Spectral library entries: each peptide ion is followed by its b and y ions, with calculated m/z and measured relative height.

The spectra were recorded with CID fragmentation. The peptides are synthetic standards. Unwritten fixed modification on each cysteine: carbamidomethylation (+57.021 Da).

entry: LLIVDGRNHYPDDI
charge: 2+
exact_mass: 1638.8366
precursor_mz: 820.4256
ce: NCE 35
peak_mz: [340.259,362.156,439.328,441.264,459.209,509.793,543.752,554.355,591.325,601.265,622.272,639.851,650.799,697.365,707.341,754.878,759.331,763.884,767.477,873.374,881.520,1018.579,1086.496,1181.643,1201.523,1300.592,1413.676]
rel_int: [400,100,200,800,5000,800,200,600,2300,100,1999,200,300,5600,1899,9398,500,3100,500,200,300,3401,1700,9999,800,500,300]
label: ["b3","y3","b4","b8++","y4","b9++","y9++","b5","b10++","y10++","y5","b11++","y11++","b12++","y12++","b13++","y6","y13++","b7","y7","b8","b9","y9","b10","y10","y11","y12"]

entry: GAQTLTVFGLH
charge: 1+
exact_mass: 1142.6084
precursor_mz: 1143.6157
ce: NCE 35
peak_mz: [358.172,471.256,473.251,572.304,671.372,673.367,786.451,818.441,875.462,887.499,988.546,1015.557]
rel_int: [476,714,8808,3808,1190,5712,1904,2380,5712,2380,9999,1190]
label: ["b4","b5","y4","b6","b7","y6","y7","b8","b9","y8","b10","y9"]

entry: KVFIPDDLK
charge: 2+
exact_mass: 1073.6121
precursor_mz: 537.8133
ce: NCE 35
peak_mz: [228.171,260.197,375.239,473.766,488.323,587.304,700.403,815.430,847.456,928.514,946.524]
rel_int: [700,5000,1500,200,2400,4499,2600,9999,8500,1100,6298]
label: ["b2","y2","b3","y8++","b4","y5","b6","b7","y7","b8","y8"]

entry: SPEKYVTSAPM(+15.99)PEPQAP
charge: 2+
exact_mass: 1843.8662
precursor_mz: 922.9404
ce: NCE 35
peak_mz: [314.135,315.166,412.219,442.230,541.262,604.287,605.293,638.314,704.361,765.861,766.377,785.350,805.409,829.890,830.898,865.409,879.424,882.403,892.441,953.440,963.478,1040.472,1060.531,1141.519,1207.566,1240.588,1304.619,1403.651,1433.662,1530.714,1531.746]
rel_int: [100,200,1100,200,300,100,500,1999,3100,200,200,700,3100,500,800,4899,400,9999,6601,6401,7997,2600,900,3100,2800,300,200,200,2400,200,200]
label: ["b3","y3","y4","b4","y5","b11++","b5","y6","b6","b14++","y14++","y7","b7","b15++","y15++","b16++","y16++","y8","b8","y9","b9","y10","b10","y11","b11","y12","b12","y13","b13","b14","y14"]